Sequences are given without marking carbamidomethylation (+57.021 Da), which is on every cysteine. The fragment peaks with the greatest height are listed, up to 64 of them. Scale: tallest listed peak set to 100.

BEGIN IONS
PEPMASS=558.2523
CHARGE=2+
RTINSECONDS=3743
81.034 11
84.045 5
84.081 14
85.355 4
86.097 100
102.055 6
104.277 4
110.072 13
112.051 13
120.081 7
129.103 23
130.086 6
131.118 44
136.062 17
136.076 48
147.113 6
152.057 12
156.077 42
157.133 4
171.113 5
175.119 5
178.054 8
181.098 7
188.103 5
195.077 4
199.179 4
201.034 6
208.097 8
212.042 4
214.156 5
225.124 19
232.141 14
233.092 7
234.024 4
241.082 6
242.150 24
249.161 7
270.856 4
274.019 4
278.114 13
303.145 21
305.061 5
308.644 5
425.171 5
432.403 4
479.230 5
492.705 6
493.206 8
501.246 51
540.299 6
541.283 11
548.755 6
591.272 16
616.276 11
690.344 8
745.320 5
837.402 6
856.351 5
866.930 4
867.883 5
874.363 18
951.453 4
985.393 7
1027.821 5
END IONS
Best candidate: LQEEDPTFH
Confidence: 99%
PTMs: none | Molecular formula: C49H70N12O18 | Share of listed intensity explained: 47% | Bonds covered: 6 of 8 | Cleavage: one end was not made by the enzyme | Residues the ladder does not order: L1-Q2, P6-T7
Peak annotations:
84.045: immonium E-H2O
86.097: immonium L/I
102.055: immonium E
110.072: immonium H
120.081: immonium F
156.077: y(1)
214.156: a(2)
225.124: b(2)-NH3
242.150: b(2)
303.145: y(2)
308.644: y(5)²⁺
492.705: y(8)-H2O²⁺
493.206: y(8)-NH3²⁺
501.246: y(4)
616.276: y(5)
745.320: y(6)
856.351: y(7)-H2O
874.363: y(7)
985.393: y(8)-NH3

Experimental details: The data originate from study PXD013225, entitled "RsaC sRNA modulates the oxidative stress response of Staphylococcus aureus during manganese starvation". The sample was prepared from Staphylococcus aureus. Sample conditions: material: cytoplasmic proteins; method: label-free nanoLC-MS/MS. Cleavage enzyme: trypsin.